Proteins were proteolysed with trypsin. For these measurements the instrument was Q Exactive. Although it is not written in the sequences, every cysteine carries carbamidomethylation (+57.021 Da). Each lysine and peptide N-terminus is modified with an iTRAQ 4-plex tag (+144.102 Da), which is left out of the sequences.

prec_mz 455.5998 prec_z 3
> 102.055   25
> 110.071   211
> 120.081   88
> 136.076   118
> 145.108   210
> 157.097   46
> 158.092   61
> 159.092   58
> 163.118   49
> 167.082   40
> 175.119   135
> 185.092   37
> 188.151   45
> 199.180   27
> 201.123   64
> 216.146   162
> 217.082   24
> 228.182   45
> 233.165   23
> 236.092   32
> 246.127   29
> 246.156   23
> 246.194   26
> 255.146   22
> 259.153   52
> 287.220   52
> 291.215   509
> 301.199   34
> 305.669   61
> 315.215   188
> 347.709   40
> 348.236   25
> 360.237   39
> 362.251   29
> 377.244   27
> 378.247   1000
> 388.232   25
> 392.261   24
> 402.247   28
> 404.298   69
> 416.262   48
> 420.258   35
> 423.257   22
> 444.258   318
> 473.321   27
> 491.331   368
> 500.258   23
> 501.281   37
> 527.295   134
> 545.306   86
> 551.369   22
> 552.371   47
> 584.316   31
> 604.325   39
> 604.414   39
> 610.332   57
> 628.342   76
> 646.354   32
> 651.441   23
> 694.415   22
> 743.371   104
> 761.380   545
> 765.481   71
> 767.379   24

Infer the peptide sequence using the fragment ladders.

Precursor m/z 455.5998, charge 3+, neutral mass 1363.778 Da.

The y series goes from the C-terminus, and its starting value is water plus a proton (19.018):
y1 291.215: +272.197 = K(+144.10)
y2 378.247: +87.032 = S
y3 491.331: +113.084 = L/I
y4 604.414: +113.083 = L/I
From the end of the y ladder to the whole peptide (MH+): 760.37 = an unassigned stretch

b series, reading in from the N-terminus, initial value a proton (1.007):
b1 216.146: +215.139 = A with the terminal +144.10
b2 315.215: +99.069 = V
b3 444.258: +129.043 = E
b4 545.306: +101.048 = T
b5 646.354: +101.048 = T
b6 761.380: +115.026 = D

Assigned peptide AVETTDIISK, theoretical mass 1363.780 Da. The mass differences alone cannot distinguish L from I.

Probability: 99%
Peak assignments: immonium E 102.055, intact tag 145.108, a1+ 188.151, internal IS 201.123, b1+ 216.146, internal TD 217.082, a2+ 287.220, y1+ 291.215, b2+ 315.215, y2-H2O+ 360.237, y2+ 378.247, a3+ 416.262, b3+ 444.258, y3-H2O+ 473.321, y3+ 491.331, b4-H2O+ 527.295, b4+ 545.306, y4+ 604.414, b5-H2O+ 628.342, b5+ 646.354, b6-H2O+ 743.371, b6+ 761.380